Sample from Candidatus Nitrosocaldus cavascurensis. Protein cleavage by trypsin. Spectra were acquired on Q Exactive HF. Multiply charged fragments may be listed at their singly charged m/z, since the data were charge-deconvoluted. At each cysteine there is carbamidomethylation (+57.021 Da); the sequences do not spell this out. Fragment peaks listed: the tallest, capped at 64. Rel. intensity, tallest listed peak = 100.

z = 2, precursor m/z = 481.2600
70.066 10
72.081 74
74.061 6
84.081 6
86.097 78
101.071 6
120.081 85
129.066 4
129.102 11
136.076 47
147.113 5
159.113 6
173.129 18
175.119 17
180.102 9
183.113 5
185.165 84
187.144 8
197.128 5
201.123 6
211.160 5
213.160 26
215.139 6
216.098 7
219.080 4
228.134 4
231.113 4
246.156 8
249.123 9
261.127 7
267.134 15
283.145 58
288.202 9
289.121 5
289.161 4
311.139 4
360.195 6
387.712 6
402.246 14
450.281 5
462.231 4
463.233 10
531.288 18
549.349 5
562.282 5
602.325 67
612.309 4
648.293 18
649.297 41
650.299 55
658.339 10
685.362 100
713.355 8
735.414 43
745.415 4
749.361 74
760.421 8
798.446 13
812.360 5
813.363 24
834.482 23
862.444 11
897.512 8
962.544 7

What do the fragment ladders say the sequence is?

The precursor at m/z 481.2600, charge 2+, has a neutral mass of 960.505 Da.

Here is the y series, read from the C-terminus and starting from water plus a proton (19.018):
y1 175.119: +156.101 = R
y2 289.161: +114.042 = N
y3 402.246: +113.085 = L/I
y4 531.288: +129.042 = E
y5 602.325: +71.037 = A
y6 749.361: +147.036 = M(+15.99)
y7 862.444: +113.083 = L/I
Delta (MH+ - last y): 99.07 = V

In the b series, reading runs from the N-terminus and begins at a proton (1.007):
b2 213.160: +212.153 = a gap that may be L/I + V (this step gives no order)
b3 360.195: +147.035 = M(+15.99)

The spectrum matches VIM(ox)AEINR, whose calculated mass is 960.506 Da. The masses do not tell L from I, so that choice is not read from the ladders.

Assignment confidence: 99%
Matched peaks: y1 175.119 | y2 289.161 | y3 402.246 | y4 531.288 | y5 602.325 | y6 749.361 | y7 862.444 | b2 213.160 | b3 360.195 | y6-64 685.362 | y7-64 798.446 | a2 185.165 | immonium V 72.081 | immonium L/I 86.097